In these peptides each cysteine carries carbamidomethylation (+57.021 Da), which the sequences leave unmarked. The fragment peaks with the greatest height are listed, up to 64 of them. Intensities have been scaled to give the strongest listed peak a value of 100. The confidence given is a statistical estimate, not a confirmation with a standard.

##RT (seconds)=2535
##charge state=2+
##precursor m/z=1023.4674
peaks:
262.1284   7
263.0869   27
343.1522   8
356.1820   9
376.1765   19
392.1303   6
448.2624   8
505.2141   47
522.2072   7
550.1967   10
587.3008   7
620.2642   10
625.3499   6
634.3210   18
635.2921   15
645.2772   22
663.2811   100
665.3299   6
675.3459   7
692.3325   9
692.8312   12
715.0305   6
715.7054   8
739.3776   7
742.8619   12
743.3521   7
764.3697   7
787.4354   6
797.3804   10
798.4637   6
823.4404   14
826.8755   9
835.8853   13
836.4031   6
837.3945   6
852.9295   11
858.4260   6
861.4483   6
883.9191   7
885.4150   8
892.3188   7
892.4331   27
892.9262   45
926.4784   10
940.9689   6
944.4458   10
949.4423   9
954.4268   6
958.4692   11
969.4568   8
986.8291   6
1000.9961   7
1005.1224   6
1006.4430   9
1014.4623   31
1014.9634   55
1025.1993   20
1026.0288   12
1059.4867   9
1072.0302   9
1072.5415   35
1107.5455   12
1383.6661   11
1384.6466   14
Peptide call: MMLEGTPNLDFYQEMVK
Probability correct: 99%
PTMs: none | Mass error: -5.2 ppm | Bond coverage: 9 of 16 | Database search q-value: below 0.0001 | Observed mass: 2044.920 Da | Order not fixed by the main ion series: P7-L9, Q13-K17
Marked peaks:
mz,ion
263.0869,b2
376.1765,b3
505.2141,b4
634.3210,y5
635.2921,y10-NH3^2
645.2772,b6-H2O
663.2811,b6
692.3325,y11^2
692.8312,y11^2 13C
742.8619,y12^2
797.3804,y6
826.8755,y14-H2O^2
835.8853,y14^2
883.9191,y15-NH3^2
892.4331,y15^2
944.4458,y7
949.4423,y16-NH3^2
969.4568,b9-H2O
1014.4623,prec-H2O^2
1014.9634,prec-NH3^2
1059.4867,y8
1383.6661,y11

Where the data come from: Biological source: Flavobacterium sp. F52. The sample: strain: DSM2064 (UW101); material: whole cells; medium: minimal A medium with xyloglucan. The sample was digested using trypsin. Source instrument: Orbitrap Fusion.